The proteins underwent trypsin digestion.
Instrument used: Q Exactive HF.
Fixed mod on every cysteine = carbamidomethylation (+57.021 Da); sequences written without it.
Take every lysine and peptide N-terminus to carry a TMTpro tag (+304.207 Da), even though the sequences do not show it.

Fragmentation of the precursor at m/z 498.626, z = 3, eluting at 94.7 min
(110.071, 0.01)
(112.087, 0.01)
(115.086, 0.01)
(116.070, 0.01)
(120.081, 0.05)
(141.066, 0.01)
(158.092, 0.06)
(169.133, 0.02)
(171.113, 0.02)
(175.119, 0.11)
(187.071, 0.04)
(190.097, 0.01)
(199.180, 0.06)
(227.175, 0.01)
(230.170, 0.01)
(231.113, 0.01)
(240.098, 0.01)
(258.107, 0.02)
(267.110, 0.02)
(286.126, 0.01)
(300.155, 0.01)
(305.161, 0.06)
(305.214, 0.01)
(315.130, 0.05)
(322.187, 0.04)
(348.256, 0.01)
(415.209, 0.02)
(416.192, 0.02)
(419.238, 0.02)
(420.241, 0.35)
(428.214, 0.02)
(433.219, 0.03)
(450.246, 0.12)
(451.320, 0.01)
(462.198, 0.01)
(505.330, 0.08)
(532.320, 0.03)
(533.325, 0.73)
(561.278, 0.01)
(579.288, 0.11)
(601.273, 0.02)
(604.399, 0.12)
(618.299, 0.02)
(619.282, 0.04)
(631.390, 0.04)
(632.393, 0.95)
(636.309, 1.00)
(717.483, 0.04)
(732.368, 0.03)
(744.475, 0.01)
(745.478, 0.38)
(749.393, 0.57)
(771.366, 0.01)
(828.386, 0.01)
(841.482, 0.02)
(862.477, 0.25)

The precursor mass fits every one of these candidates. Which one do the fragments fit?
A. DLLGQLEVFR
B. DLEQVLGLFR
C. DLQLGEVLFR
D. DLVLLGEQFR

Answer: D, DLVLLGEQFR. Ion matches (b and y): 4 for A, 4 for B, 4 for C and 11 for D.

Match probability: 99%
Fragment annotation: 112.087 is imm. R-NH3, 120.081 is imm. F, 158.092 is y1-NH3, 171.113 is int LG, 175.119 is y1, 187.071 is int GE, 199.180 is int LL-CO, 227.175 is int LL, 240.098 is int EQ-H2O, 258.107 is int EQ, 300.155 is int LGE, 305.161 is y2-NH3, 305.214 is cleaved tag, 315.130 is int GEQ, 322.187 is y2, 420.241 is b1, 428.214 is int LGEQ, 433.219 is y3-NH3, 450.246 is y3, 462.198 is int GEQF, 505.330 is a2, 533.325 is b2, 561.278 is y4-H2O, 579.288 is y4, 604.399 is a3, 618.299 is y5-H2O, 619.282 is y5-NH3, 632.393 is b3, 636.309 is y5, 717.483 is a4, 732.368 is y6-NH3, 745.478 is b4, 749.393 is y6, 862.477 is y7